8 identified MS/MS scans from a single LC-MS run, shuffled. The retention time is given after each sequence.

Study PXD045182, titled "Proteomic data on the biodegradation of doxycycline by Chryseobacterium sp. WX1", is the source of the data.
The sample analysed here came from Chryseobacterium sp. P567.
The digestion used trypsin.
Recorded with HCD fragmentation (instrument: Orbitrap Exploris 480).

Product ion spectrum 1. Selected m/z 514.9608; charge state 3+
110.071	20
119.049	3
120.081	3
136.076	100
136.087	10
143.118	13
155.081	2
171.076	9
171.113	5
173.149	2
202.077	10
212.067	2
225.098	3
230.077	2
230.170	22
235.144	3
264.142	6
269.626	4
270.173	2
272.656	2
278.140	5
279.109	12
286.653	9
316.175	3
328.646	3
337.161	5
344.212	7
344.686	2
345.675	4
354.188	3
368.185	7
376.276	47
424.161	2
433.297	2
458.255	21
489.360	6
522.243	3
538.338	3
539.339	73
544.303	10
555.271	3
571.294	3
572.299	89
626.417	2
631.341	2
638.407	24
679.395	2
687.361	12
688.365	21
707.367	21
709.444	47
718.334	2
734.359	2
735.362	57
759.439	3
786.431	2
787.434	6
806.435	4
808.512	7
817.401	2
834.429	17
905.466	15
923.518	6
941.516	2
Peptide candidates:
1. (tmt)-NNNYVAVYK(tmt) (0.99)
Matched peaks:
110.071	20	?
119.049	3	?
120.081	3	?
136.076	100	immonium Y
136.087	10	?
143.118	13	VA-28 internal
155.081	2	?
171.076	9	?
171.113	5	VA internal
173.149	2	?
202.077	10	?
212.067	2	?
225.098	3	?
230.077	2	?
230.170	22	cleaved tag
235.144	3	?
264.142	6	?
269.626	4	?
270.173	2	y2^2
272.656	2	?
278.140	5	?
279.109	12	?
286.653	9	?
316.175	3	?
328.646	3	?
337.161	5	?
344.212	7	b1
344.686	2	?
345.675	4	?
354.188	3	?
368.185	7	?
376.276	47	y1
424.161	2	?
433.297	2	?
458.255	21	b2
489.360	6	?
522.243	3	?
538.338	3	?
539.339	73	y2
544.303	10	a3
555.271	3	b3-17
571.294	3	?
572.299	89	b3
626.417	2	?
631.341	2	?
638.407	24	y3
679.395	2	?
687.361	12	?
688.365	21	?
707.367	21	a4
709.444	47	y4
718.334	2	b4-17
734.359	2	?
735.362	57	b4
759.439	3	?
786.431	2	?
787.434	6	?
806.435	4	a5
808.512	7	y5
817.401	2	b5-17
834.429	17	b5
905.466	15	b6
923.518	6	?
941.516	2	?
Eluted at 26.1 min

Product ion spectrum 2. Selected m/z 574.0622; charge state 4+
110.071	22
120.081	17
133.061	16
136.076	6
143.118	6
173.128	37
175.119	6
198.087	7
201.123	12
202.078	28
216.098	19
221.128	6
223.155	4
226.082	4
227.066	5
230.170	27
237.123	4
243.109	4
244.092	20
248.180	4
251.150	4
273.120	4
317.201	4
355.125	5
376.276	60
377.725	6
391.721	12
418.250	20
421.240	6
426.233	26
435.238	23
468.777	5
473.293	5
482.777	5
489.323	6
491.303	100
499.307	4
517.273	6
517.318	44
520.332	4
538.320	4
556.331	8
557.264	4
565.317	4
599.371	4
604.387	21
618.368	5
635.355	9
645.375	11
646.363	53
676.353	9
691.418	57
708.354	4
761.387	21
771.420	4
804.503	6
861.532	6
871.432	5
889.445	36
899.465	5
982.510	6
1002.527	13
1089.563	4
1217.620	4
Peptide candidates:
1. (tmt)-STVEN(deam)QLSQNTGISIDK(tmt) (0.98)
Matched peaks:
110.071	22	?
120.081	17	?
133.061	16	?
136.076	6	?
143.118	6	?
173.128	37	TV-28 internal
175.119	6	?
198.087	7	SQ-18 internal
201.123	12	TV internal
202.078	28	?
216.098	19	SQ internal
221.128	6	?
223.155	4	?
226.082	4	?
227.066	5	?
230.170	27	cleaved tag
237.123	4	?
243.109	4	QN internal
244.092	20	N(deam)Q internal
248.180	4	?
251.150	4	?
273.120	4	NTG internal
317.201	4	b1
355.125	5	?
376.276	60	y1
377.725	6	?
391.721	12	?
418.250	20	b2
421.240	6	?
426.233	26	?
435.238	23	?
468.777	5	?
473.293	5	y2-18
482.777	5	?
489.323	6	a3
491.303	100	y2
499.307	4	b3-18
517.273	6	?
517.318	44	b3
520.332	4	?
538.320	4	?
556.331	8	?
557.264	4	?
565.317	4	?
599.371	4	?
604.387	21	y3
618.368	5	a4
635.355	9	?
645.375	11	?
646.363	53	b4
676.353	9	?
691.418	57	y4
708.354	4	?
761.387	21	b5
771.420	4	?
804.503	6	y5
861.532	6	y6
871.432	5	b6-18
889.445	36	b6
899.465	5	?
982.510	6	?
1002.527	13	b7
1089.563	4	b8
1217.620	4	b9
Eluted at 29.6 min

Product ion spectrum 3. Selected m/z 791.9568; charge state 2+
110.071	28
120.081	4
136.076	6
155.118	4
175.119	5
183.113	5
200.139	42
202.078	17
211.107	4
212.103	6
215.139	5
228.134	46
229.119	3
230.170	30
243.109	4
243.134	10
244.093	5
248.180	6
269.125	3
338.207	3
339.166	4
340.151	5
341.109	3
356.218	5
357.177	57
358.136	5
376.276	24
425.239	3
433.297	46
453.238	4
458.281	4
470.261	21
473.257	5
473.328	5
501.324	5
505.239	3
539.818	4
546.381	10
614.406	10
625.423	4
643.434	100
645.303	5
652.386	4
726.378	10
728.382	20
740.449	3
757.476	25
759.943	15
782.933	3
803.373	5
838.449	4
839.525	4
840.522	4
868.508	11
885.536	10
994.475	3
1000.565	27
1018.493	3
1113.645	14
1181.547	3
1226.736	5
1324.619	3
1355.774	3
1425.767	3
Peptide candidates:
1. NIELIDQNPIGK(tmt) (0.99)
Matched peaks:
110.071	28	?
120.081	4	?
136.076	6	?
155.118	4	?
175.119	5	?
183.113	5	?
200.139	42	a2
202.078	17	?
211.107	4	b2-17
212.103	6	NP internal
215.139	5	IE-28 internal
228.134	46	b2
229.119	3	ID internal
230.170	30	cleaved tag
243.109	4	QN internal
243.134	10	IE internal
244.093	5	DQ internal
248.180	6	?
269.125	3	?
338.207	3	IEL-18 internal
339.166	4	b3-18
340.151	5	b3-17
341.109	3	?
356.218	5	IEL internal
357.177	57	b3
358.136	5	DQN internal
376.276	24	y1
425.239	3	?
433.297	46	y2
453.238	4	b4-17
458.281	4	?
470.261	21	b4
473.257	5	?
473.328	5	?
501.324	5	?
505.239	3	?
539.818	4	?
546.381	10	y3
614.406	10	?
625.423	4	y4-18
643.434	100	y4
645.303	5	?
652.386	4	?
726.378	10	?
728.382	20	?
740.449	3	y5-17
757.476	25	y5
759.943	15	?
782.933	3	?
803.373	5	?
838.449	4	?
839.525	4	?
840.522	4	?
868.508	11	y6-17
885.536	10	y6
994.475	3	?
1000.565	27	y7
1018.493	3	?
1113.645	14	y8
1181.547	3	?
1226.736	5	y9
1324.619	3	?
1355.774	3	y10
1425.767	3	?
Eluted at 31.9 min

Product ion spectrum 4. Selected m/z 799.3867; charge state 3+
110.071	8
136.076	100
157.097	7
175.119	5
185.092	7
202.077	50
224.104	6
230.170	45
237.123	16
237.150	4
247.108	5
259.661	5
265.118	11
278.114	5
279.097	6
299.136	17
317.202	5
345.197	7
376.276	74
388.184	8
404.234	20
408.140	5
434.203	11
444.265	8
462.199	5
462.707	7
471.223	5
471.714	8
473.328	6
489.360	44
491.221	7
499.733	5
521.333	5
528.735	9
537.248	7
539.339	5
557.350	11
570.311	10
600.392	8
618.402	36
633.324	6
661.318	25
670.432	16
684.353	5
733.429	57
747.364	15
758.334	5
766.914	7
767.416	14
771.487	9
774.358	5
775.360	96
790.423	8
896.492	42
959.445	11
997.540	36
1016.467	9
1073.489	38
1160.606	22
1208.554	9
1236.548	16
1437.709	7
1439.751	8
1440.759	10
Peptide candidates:
1. (tmt)-SSPC(cam)NPSGGYYTYDELK(tmt) (0.99)
Matched peaks:
110.071	8	?
136.076	100	immonium Y
157.097	7	SP-28 internal
175.119	5	?
185.092	7	SP internal
202.077	50	?
224.104	6	?
230.170	45	cleaved tag
237.123	16	YT-28 internal
237.150	4	?
247.108	5	YT-18 internal
259.661	5	?
265.118	11	YT internal
278.114	5	GGY internal
279.097	6	YD internal
299.136	17	NPS internal
317.202	5	b1
345.197	7	?
376.276	74	y1
388.184	8	?
404.234	20	b2
408.140	5	YDE internal
434.203	11	?
444.265	8	?
462.199	5	PSGGY internal
462.707	7	?
471.223	5	?
471.714	8	?
473.328	6	?
489.360	44	y2
491.221	7	?
499.733	5	?
521.333	5	?
528.735	9	?
537.248	7	?
539.339	5	?
557.350	11	?
570.311	10	?
600.392	8	y3-18
618.402	36	y3
633.324	6	a4
661.318	25	b4
670.432	16	?
684.353	5	?
733.429	57	y4
747.364	15	a5
758.334	5	b5-17
766.914	7	?
767.416	14	?
771.487	9	?
774.358	5	?
775.360	96	b5
790.423	8	?
896.492	42	y5
959.445	11	b7
997.540	36	y6
1016.467	9	b8
1073.489	38	b9
1160.606	22	y7
1208.554	9	a10
1236.548	16	b10
1437.709	7	y10
1439.751	8	?
1440.759	10	?
Eluted at 30.0 min

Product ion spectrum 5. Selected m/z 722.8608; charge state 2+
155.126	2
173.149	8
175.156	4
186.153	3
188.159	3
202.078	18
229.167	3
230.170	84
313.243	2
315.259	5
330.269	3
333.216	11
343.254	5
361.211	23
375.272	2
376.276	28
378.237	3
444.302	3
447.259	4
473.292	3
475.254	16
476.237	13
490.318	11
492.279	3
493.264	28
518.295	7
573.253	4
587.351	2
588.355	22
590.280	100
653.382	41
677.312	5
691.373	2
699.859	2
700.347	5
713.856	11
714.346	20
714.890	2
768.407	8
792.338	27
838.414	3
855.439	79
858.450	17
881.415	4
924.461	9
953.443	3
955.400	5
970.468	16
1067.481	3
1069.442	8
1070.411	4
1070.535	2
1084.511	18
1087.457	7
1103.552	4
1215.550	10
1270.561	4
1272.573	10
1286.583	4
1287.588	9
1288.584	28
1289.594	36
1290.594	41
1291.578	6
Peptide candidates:
1. (tmt)-MNN(deam)SDYNK(tmt) (0.99)
Matched peaks:
155.126	2	?
173.149	8	?
175.156	4	?
186.153	3	?
188.159	3	?
202.078	18	?
229.167	3	?
230.170	84	cleaved tag
313.243	2	?
315.259	5	?
330.269	3	?
333.216	11	a1
343.254	5	?
361.211	23	b1
375.272	2	?
376.276	28	y1
378.237	3	?
444.302	3	?
447.259	4	a2
473.292	3	y2-17
475.254	16	b2
476.237	13	?
490.318	11	y2
492.279	3	?
493.264	28	?
518.295	7	?
573.253	4	b3-17
587.351	2	?
588.355	22	?
590.280	100	b3
653.382	41	y3
677.312	5	b4
691.373	2	?
699.859	2	?
700.347	5	?
713.856	11	p-18^2
714.346	20	p-17^2
714.890	2	?
768.407	8	y4
792.338	27	b5
838.414	3	y5-17
855.439	79	y5
858.450	17	?
881.415	4	?
924.461	9	?
953.443	3	y6-17
955.400	5	b6
970.468	16	y6
1067.481	3	y7-17
1069.442	8	b7
1070.411	4	?
1070.535	2	?
1084.511	18	y7
1087.457	7	?
1103.552	4	?
1215.550	10	?
1270.561	4	?
1272.573	10	?
1286.583	4	?
1287.588	9	?
1288.584	28	?
1289.594	36	?
1290.594	41	?
1291.578	6	?
Eluted at 18.0 min

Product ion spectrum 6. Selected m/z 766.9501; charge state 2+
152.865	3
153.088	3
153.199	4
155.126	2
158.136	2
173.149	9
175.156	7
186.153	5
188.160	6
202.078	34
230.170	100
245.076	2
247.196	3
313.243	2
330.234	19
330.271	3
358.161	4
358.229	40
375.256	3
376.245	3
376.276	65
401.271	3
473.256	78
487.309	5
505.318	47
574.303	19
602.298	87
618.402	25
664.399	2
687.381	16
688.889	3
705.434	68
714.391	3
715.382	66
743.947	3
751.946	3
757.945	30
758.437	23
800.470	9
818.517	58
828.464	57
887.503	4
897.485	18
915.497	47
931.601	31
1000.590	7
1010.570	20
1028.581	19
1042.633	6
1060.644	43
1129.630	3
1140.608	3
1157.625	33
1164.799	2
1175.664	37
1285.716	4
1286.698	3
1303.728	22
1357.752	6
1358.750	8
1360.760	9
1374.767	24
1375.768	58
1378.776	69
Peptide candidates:
1. (tmt)-QDEILSIEK(tmt) (0.99)
Matched peaks:
152.865	3	?
153.088	3	?
153.199	4	?
155.126	2	?
158.136	2	?
173.149	9	?
175.156	7	?
186.153	5	?
188.160	6	?
202.078	34	?
230.170	100	cleaved tag
245.076	2	DE internal
247.196	3	?
313.243	2	?
330.234	19	a1
330.271	3	?
358.161	4	DEI internal
358.229	40	b1
375.256	3	?
376.245	3	?
376.276	65	y1
401.271	3	?
473.256	78	b2
487.309	5	y2-18
505.318	47	y2
574.303	19	a3
602.298	87	b3
618.402	25	y3
664.399	2	?
687.381	16	?
688.889	3	?
705.434	68	y4
714.391	3	?
715.382	66	b4
743.947	3	?
751.946	3	?
757.945	30	p-18^2
758.437	23	p-17^2
800.470	9	a5
818.517	58	y5
828.464	57	b5
887.503	4	a6
897.485	18	b6-18
915.497	47	b6
931.601	31	y6
1000.590	7	a7
1010.570	20	b7-18
1028.581	19	b7
1042.633	6	y7-18
1060.644	43	y7
1129.630	3	a8
1140.608	3	b8-17
1157.625	33	b8
1164.799	2	?
1175.664	37	y8
1285.716	4	?
1286.698	3	?
1303.728	22	?
1357.752	6	?
1358.750	8	?
1360.760	9	?
1374.767	24	?
1375.768	58	?
1378.776	69	?
Eluted at 31.9 min

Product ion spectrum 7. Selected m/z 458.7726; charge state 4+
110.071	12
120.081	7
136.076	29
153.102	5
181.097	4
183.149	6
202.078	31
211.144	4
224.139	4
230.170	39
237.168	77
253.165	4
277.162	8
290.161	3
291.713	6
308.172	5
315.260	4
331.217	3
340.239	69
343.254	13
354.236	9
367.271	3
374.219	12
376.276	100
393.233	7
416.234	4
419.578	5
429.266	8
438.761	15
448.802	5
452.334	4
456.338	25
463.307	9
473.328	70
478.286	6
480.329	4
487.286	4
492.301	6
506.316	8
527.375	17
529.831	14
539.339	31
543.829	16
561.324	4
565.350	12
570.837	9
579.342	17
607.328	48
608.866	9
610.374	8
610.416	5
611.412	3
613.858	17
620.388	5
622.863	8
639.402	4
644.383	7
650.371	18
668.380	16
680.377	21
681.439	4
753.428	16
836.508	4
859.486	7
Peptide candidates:
1. (tmt)-YVDLRPLASDPK(tmt) (0.99)
Matched peaks:
110.071	12	?
120.081	7	?
136.076	29	immonium Y
153.102	5	?
181.097	4	?
183.149	6	PL-28 internal
202.078	31	?
211.144	4	PL internal
224.139	4	?
230.170	39	cleaved tag
237.168	77	y2^2
253.165	4	?
277.162	8	?
290.161	3	?
291.713	6	?
308.172	5	?
315.260	4	?
331.217	3	?
340.239	69	?
343.254	13	?
354.236	9	?
367.271	3	?
374.219	12	?
376.276	100	y1
393.233	7	b1
416.234	4	?
419.578	5	?
429.266	8	?
438.761	15	b5^2
448.802	5	?
452.334	4	?
456.338	25	?
463.307	9	?
473.328	70	y2
478.286	6	b6-18^2
480.329	4	LRPL internal
487.286	4	b6^2
492.301	6	b2
506.316	8	?
527.375	17	?
529.831	14	?
539.339	31	?
543.829	16	b7^2
561.324	4	?
565.350	12	?
570.837	9	b8-17^2
579.342	17	b8^2
607.328	48	b3
608.866	9	?
610.374	8	?
610.416	5	?
611.412	3	?
613.858	17	b9-18^2
620.388	5	?
622.863	8	b9^2
639.402	4	?
644.383	7	?
650.371	18	?
668.380	16	?
680.377	21	b10^2
681.439	4	?
753.428	16	?
836.508	4	?
859.486	7	b5-17
Eluted at 31.6 min

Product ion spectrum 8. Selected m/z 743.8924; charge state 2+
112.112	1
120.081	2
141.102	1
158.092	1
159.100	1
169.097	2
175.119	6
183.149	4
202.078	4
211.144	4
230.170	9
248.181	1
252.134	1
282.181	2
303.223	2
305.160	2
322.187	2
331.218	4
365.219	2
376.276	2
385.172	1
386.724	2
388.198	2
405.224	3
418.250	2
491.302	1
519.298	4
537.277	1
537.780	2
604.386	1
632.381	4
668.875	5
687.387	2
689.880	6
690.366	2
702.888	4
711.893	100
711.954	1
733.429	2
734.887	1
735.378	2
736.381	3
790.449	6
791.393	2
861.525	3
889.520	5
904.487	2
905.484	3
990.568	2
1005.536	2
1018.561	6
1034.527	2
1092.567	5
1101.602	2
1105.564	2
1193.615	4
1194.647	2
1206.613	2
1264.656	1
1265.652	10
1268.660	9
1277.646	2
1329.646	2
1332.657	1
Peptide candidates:
1. (tmt)-TSTITGVEM(ox)FR (0.99)
Matched peaks:
112.112	1	?
120.081	2	immonium F
141.102	1	?
158.092	1	y1-17
159.100	1	?
169.097	2	?
175.119	6	y1
183.149	4	?
202.078	4	?
211.144	4	?
230.170	9	cleaved tag
248.181	1	?
252.134	1	?
282.181	2	?
303.223	2	a1
305.160	2	y2-17
322.187	2	y2
331.218	4	b1
365.219	2	?
376.276	2	?
385.172	1	?
386.724	2	?
388.198	2	?
405.224	3	y3-64
418.250	2	b2
491.302	1	a3
519.298	4	b3
537.277	1	?
537.780	2	?
604.386	1	a4
632.381	4	b4
668.875	5	?
687.387	2	?
689.880	6	?
690.366	2	?
702.888	4	?
711.893	100	p-64^2
711.954	1	?
733.429	2	b5
734.887	1	p-18^2
735.378	2	p-17^2
736.381	3	?
790.449	6	b6
791.393	2	?
861.525	3	a7
889.520	5	b7
904.487	2	y8-64
905.484	3	?
990.568	2	a8
1005.536	2	y9-64
1018.561	6	b8
1034.527	2	?
1092.567	5	y10-64
1101.602	2	b9-64
1105.564	2	?
1193.615	4	?
1194.647	2	?
1206.613	2	?
1264.656	1	?
1265.652	10	?
1268.660	9	?
1277.646	2	?
1329.646	2	?
1332.657	1	?
Eluted at 27.3 min